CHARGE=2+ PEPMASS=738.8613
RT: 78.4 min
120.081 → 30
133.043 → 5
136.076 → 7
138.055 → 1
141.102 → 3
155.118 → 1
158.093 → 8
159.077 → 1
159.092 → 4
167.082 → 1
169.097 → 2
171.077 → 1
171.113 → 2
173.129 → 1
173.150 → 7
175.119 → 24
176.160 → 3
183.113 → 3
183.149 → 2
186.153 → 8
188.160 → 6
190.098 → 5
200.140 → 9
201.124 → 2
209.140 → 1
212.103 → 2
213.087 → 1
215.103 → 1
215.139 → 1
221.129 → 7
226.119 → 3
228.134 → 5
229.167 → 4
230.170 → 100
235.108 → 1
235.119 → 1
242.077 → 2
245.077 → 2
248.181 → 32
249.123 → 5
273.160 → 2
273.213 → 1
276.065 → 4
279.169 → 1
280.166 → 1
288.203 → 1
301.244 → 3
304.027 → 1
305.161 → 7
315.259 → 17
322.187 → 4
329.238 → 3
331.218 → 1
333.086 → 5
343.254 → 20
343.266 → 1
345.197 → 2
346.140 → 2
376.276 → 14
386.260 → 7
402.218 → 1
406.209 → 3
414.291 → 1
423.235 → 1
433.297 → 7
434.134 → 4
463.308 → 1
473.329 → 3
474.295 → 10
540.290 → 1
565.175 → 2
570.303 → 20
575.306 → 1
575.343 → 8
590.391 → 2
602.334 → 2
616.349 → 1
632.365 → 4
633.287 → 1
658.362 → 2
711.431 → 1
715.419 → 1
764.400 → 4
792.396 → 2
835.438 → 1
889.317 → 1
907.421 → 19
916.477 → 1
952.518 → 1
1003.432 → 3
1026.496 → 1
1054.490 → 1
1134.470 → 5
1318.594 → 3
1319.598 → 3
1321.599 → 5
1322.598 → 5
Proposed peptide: [+229.1629]-LMTGC[+57.0215]DFTFR
Match probability: 50%
Not ruled out: [+229.1629]-IMTGC[+57.0215]DFTFR (confidence 50%)
These differ only by I and L, which have the same mass.
Observed mass: 1475.708 Da
Marked peaks (first sequence):
120.08 → immonium F
133.04 → immonium C(cam)
158.09 → y1-NH3
175.12 → y1
230.17 → tag ion
305.16 → y2-NH3
315.26 → a1
322.19 → y2
333.09 → GC[+57.0215]D internal
343.25 → b1
406.21 → y3-NH3
423.24 → y3
434.13 → TGC[+57.0215]D internal
474.30 → b2
570.30 → y4
575.34 → b3
632.37 → b4
764.40 → a5
792.40 → b5
907.42 → b6
1003.43 → y8
1026.50 → a7
1054.49 → b7
1134.47 → y9

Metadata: This one is from Mus musculus. Sample conditions: material: liver. The digest was prepared with trypsin. MS used: Q Exactive HF.